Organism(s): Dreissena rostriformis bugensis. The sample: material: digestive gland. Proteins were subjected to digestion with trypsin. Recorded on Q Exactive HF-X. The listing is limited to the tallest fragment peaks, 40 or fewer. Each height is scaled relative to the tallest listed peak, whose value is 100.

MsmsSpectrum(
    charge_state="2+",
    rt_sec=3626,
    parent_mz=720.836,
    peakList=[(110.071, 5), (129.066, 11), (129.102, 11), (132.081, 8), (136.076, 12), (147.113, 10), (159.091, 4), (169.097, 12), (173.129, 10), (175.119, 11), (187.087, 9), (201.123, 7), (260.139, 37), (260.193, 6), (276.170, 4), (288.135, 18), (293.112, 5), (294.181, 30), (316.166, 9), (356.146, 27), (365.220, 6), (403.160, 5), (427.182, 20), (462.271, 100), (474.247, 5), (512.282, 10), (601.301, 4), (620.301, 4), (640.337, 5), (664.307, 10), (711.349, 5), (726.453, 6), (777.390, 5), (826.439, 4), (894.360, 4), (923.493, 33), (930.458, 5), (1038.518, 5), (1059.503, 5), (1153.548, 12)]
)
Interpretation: TWDDPSVQHDIK
Conf.: fairly confident
Competing matches: none in contention
Formula: C63H93N17O22; Calculated monoisotopic mass: 1439.6681 Da; Matched intensity: 35%; Cleavages seen: 8 of 11; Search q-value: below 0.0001; From protein: Uncharacterized protein (DPMN_156142, A0A9D4FP92); Residues: 163-174; Neutral mass: 1439.657 Da
What each peak is: 147.113 -> y1, 260.193 -> y2, 512.282 -> y4, 640.337 -> y5, 826.439 -> y7, 923.493 -> y8, 1038.518 -> y9, 1153.548 -> y10, 288.135 -> b2, 403.160 -> b3, 129.102 -> y1-H2O, 260.139 -> a2, 664.307 -> internal-PSVQHD, 110.071 -> imm. H, 159.091 -> imm. W